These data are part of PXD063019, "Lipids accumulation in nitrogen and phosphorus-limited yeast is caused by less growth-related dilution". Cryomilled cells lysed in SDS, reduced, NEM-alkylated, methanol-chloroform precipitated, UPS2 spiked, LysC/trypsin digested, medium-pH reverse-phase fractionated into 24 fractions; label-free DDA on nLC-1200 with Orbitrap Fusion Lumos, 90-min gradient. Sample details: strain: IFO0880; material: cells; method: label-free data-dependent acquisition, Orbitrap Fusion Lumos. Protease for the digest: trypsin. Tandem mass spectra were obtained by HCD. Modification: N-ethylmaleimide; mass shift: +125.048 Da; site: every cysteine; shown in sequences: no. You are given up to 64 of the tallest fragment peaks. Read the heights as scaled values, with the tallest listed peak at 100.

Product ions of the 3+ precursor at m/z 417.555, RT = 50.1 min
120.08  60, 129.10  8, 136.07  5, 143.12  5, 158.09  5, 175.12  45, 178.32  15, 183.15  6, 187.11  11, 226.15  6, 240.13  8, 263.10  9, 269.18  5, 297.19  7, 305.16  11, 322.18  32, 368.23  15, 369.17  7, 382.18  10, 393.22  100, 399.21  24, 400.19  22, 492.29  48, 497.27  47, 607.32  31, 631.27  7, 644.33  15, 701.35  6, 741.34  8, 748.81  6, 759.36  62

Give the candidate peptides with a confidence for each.
KPAAEFDVAFR
Posterior probability: 99%

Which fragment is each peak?
120.08: imm. F
158.09: y(1)-NH3
175.12: y(1)
226.15: b(2)
240.13: b(5)-H2O++
263.10: int FD
297.19: b(3)
305.16: y(2)-NH3
322.18: y(2)
368.23: b(4)
369.17: int PAAE
393.22: y(3)
492.29: y(4)
497.27: b(5)
607.32: y(5)
644.33: b(6)
759.36: b(7)